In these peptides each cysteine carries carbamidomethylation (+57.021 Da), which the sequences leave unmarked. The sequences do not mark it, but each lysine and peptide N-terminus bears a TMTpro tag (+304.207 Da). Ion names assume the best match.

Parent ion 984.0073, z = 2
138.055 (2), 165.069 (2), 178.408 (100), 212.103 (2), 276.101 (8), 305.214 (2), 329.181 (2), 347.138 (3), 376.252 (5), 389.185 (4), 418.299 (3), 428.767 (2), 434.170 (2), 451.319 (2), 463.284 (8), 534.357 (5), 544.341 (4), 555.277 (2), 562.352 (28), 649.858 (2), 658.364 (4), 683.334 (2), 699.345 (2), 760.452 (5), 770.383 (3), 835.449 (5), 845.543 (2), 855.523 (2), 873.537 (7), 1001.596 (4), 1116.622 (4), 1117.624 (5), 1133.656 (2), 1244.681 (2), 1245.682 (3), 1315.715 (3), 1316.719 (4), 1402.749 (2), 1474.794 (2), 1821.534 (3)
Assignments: {"562.352": "b3", "463.284": "b2", "873.537": "b6", "1117.624": "b8 M+1", "534.357": "a3", "760.452": "b5", "376.252": "b1", "1116.622": "b8", "544.341": "b3-H2O", "1316.719": "b10 M+1", "1001.596": "b7", "389.185": "internal-M[+15.9949]QL", "1315.715": "b10", "347.138": "internal-AM[+15.9949]Q", "305.214": "intact tag", "1244.681": "b9", "1402.749": "b11", "329.181": "y3-H2O", "855.523": "b6-H2O", "434.170": "internal-SAM[+15.9949]Q", "555.277": "internal-PTIQD", "683.334": "internal-PTIQDQ", "845.543": "a6"}
Hits:
  ASVPTIQDQASAM[+15.9949]QLS	99%
Modified residues: oxidation on M13
Formula: C76[13C]7H140N20[15N]2O30S
Precursor error: -0.1 ppm
Protein: Talin-1 (TLN1, Q9Y490)
Organism: Homo sapiens
Cleavage: one end was not made by the enzyme
Residues the ladder does not order: P4-T5, A12-S16

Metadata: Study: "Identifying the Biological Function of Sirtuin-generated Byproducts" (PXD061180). Species sampled: Homo sapiens. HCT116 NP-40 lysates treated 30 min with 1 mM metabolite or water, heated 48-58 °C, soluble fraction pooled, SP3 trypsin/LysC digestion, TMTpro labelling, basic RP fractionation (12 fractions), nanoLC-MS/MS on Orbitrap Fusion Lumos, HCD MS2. Recorded for this sample: strain: HCT116; material: cell lysate; extract: soluble fraction after 48-58 °C heat gradient; multiplexed treatments: water control, O-acetyl-ADP-ribose, ADP-ribose, nicotinamide, NAD, AMP (1 mM each). Digested with trypsin. Instrument = Orbitrap Fusion Lumos; fragmentation = HCD.